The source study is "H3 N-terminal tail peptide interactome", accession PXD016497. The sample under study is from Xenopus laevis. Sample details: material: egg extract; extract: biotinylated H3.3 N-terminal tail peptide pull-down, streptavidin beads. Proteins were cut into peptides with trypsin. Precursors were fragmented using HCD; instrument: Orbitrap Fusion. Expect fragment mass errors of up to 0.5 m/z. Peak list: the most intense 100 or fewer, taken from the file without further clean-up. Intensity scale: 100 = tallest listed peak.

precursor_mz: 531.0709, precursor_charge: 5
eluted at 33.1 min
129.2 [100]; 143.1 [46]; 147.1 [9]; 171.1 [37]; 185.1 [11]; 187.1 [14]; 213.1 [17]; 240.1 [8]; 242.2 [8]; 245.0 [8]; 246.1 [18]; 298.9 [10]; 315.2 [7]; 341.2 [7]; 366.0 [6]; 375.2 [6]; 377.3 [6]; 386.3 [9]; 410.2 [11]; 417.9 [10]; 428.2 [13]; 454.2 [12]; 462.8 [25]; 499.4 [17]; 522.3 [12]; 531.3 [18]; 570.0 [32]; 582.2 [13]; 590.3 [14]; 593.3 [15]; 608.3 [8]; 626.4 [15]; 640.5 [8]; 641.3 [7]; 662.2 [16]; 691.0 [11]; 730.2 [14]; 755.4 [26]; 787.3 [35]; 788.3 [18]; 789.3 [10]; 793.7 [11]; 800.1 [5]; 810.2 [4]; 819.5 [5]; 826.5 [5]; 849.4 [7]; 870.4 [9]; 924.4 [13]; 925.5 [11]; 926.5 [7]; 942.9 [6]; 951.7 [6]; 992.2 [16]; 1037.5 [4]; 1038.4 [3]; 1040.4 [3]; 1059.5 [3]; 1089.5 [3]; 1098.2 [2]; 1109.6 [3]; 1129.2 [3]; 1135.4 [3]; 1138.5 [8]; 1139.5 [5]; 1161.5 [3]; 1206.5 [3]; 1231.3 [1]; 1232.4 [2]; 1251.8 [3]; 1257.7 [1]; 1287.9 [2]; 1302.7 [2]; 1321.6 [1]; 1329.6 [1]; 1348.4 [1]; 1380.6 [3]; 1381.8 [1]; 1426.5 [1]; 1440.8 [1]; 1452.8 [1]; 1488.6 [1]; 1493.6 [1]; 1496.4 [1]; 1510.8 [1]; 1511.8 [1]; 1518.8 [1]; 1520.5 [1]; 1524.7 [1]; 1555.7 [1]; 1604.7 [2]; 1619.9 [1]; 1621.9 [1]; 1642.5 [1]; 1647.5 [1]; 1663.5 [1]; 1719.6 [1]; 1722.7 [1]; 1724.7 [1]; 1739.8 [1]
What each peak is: 143.1 [a2], 171.1 [b2], 787.3 [y7], 570.0 [y10²⁺], 755.4 [y13²⁺], 462.8 [y8²⁺], 788.3 [y7 13C], 246.1 [y2], 992.2 [y17²⁺], 626.4 [y11²⁺], 593.3 [y5], 730.2 [y6], 924.4 [y8], 428.2 [b5], 522.3 [y4], 410.2 [b5-H2O], 691.0 [y12²⁺], 870.4 [y15²⁺], 242.2 [b3], 1138.5 [y10], 375.2 [y3], 1139.5 [y10 13C], 819.5 [y14²⁺], 1037.5 [y9], 1380.6 [y12], 1251.8 [y11]
Putative peptide: VAAGEKIPM(ox)TQEEITLHGHAFEAR
ID confidence: 0.99
Also possible: none
Elemental formula: C115H183N33O37S; Calculated mass: 2650.3173 Da; Precursor error: +0.3 ppm; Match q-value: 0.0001; Observed mass: 2650.318 Da; Order not shown by the fragments: V1-A2, G4-E5, K6-I7, P8-M9, A23-R24